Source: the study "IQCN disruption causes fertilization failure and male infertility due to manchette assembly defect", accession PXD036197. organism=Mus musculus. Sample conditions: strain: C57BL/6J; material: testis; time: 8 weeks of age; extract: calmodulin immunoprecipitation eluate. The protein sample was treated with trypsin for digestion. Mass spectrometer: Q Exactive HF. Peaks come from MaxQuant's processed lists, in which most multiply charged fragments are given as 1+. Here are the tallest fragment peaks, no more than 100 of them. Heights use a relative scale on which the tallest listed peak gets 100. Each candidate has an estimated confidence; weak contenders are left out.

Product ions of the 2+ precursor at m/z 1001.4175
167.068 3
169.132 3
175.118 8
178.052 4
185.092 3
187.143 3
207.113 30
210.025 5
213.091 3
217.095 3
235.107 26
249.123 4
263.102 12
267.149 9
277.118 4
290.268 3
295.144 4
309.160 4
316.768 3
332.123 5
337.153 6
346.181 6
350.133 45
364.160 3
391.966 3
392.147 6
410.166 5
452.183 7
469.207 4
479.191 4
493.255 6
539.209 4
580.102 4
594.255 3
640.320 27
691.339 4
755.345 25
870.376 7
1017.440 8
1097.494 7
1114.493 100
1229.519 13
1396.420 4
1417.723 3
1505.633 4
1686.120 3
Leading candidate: SFDFFEDPFDDFFGNR (0.99)
Modified residues: none
Molecular formula: C95H116N20O29
Theoretical neutral mass: 2000.8217 Da
Protein: DnaJ homolog subfamily B member 6 (Dnajb6, O54946)
Precursor neutral mass: 2000.820 Da
Termini: one end was not made by the enzyme
Order taken from the database: S1-F2, F5-E6, G14-N15
Fragment ions: 175.12 [y1], 207.11 [a2], 217.10 [b2-H2O], 235.11 [b2], 249.12 [internal FE-CO], 263.10 [internal FD], 267.15 [internal FF-CO], 277.12 [internal FE], 295.14 [internal FF], 332.12 [b3-H2O], 346.18 [y3], 350.13 [b3], 392.15 [internal FED], 479.19 [b4-H2O], 493.26 [y4], 539.21 [internal DFFE], 640.32 [y5], 755.35 [y6], 870.38 [y7], 1017.44 [y8], 1114.49 [y9], 1229.52 [y10], 1505.63 [y12]